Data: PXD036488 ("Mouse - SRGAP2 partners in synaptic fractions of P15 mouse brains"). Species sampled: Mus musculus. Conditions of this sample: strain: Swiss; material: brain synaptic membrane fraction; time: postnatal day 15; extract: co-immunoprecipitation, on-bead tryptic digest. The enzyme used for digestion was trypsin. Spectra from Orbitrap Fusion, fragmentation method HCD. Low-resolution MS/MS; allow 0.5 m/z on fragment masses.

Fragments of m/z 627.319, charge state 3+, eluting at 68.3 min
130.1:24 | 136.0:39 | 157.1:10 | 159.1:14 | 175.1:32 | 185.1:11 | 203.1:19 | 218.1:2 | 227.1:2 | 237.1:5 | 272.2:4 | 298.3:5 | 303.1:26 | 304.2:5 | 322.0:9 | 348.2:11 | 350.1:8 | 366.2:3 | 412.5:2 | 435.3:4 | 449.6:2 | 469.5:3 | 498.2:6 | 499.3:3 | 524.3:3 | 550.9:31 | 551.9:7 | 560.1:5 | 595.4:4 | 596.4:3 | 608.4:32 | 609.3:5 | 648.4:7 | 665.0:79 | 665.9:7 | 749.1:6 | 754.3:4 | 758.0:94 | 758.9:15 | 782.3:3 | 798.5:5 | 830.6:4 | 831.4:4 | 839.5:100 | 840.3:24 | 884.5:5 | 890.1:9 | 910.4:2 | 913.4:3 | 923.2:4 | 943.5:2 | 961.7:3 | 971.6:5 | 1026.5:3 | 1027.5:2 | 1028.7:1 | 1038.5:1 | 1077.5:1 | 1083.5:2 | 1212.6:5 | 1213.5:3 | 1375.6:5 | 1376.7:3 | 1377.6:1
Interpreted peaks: 175.1 -> y1 +R; 303.1 -> y3 +GA; 469.5 -> y8++; 550.9 -> y9++ +Y; 608.4 -> y10++ +D; 665.0 -> y11++ +I; 758.0 -> y12++ +W; 839.5 -> y13++ +Y; 560.1 -> y13+++; 890.1 -> y14++ +T; 203.1 -> b2 +TT; 366.2 -> b3 +Y; 943.5 -> b7; 157.1 -> y1-H2O; 185.1 -> b2-H2O; 348.2 -> b3-H2O; 136.0 -> immonium Y; 159.1 -> immonium W
Putative IDs:
* TTYWIDYILRHDGAR, probability 0.99
Modified residues: none | Formula: C86H126N24O24 | Theoretical neutral mass: 1878.9377 Da | Share of listed intensity explained: 69% | Bonds covered: 9 of 14 | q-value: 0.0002 | Taxon: Mus musculus | Precursor neutral mass: 1878.935 Da